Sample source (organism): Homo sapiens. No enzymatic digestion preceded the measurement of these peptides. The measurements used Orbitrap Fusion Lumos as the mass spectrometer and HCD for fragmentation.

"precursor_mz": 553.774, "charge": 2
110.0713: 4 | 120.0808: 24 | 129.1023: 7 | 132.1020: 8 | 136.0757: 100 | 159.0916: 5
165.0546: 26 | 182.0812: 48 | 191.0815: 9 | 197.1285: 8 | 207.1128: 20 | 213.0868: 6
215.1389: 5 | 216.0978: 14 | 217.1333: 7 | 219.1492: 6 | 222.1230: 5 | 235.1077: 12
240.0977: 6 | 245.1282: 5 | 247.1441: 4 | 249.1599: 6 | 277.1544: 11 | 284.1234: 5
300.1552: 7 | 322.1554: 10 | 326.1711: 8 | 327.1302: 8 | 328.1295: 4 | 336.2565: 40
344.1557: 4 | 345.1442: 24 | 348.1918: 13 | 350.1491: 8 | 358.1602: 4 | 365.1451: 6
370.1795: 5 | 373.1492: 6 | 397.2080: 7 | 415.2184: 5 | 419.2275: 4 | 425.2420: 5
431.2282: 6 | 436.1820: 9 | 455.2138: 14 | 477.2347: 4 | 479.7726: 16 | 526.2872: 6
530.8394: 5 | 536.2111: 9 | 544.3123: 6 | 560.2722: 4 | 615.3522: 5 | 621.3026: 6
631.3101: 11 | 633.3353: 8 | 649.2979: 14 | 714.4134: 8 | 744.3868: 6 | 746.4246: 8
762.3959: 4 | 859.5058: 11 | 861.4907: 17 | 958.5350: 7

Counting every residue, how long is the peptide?
A total of 9 residues.

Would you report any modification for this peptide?
Nope.

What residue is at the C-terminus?
Tyrosine (Y).

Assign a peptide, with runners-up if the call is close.
AYLAETLYY
ID confidence: 0.99

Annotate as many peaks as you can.
- 182.0812: y1
- 345.1442: y2
- 235.1077: b2
- 348.1918: b3
- 419.2275: b4
- 762.3959: b7
- 631.3101: b6-H2O
- 744.3868: b7-H2O
- 207.1128: a2
- 415.2184: int LAET
- 477.2347: int YLAE
- 136.0757: imm(Y)

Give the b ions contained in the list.
b2, b3, b4 and b7.

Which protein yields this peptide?
Annexin A5 (ANXA5, P08758), residues 249 to 257.